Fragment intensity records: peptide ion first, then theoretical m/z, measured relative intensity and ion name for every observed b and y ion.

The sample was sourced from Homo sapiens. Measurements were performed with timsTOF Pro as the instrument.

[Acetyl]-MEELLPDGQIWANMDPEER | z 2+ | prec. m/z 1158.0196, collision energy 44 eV
304.162	32	y2
432.144	52	b3
530.257	100	y4
545.228	73	b4
645.284	21	y5
658.312	54	b5
755.364	32	b6
776.324	43	y6
890.367	38	y7
961.404	31	y8
1055.471	11	b9
1147.484	19	y9
1168.555	15	b10
1260.568	33	y10
1354.635	14	b11

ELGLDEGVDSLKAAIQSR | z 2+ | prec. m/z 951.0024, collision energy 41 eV
390.210	100	y3
413.239	39	b4
503.294	84	y4
574.331	91	y5
645.368	77	y6
773.463	71	y7
813.399	38	b8
973.579	55	y9
1398.711	10	b14
1488.765	93	y14

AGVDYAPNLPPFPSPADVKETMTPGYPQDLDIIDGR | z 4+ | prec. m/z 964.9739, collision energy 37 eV
343.161	24	b4
347.167	43	y3
460.251	21	y4
506.225	24	b5
571.296	69	y10^2
573.336	53	y5
577.262	32	b6
688.362	32	y6
729.865	100	y13^2
788.357	30	b8
801.446	34	y7
901.441	45	b9
916.473	22	y8
998.494	30	b10
1044.532	53	y9
1095.547	40	b11
1141.585	57	y10
1216.094	43	y22^2
1242.615	43	b12
1308.136	57	y24^2

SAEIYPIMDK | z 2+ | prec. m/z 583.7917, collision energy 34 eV
262.140	100	y2
288.119	73	b3
393.180	80	y3
506.264	70	y4
603.317	94	y5
766.380	91	y6
879.464	79	y7
905.444	26	b8
1008.507	25	y8

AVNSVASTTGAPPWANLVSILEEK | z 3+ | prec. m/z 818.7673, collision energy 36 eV
372.188	49	b4
405.198	47	y3
542.293	100	b6
699.885	62	y12^2
718.398	45	y6
748.411	87	y13^2
817.467	35	y7
862.965	51	y16^2
888.442	47	b10
957.004	38	y18^2
959.479	59	b11
992.523	72	y19^2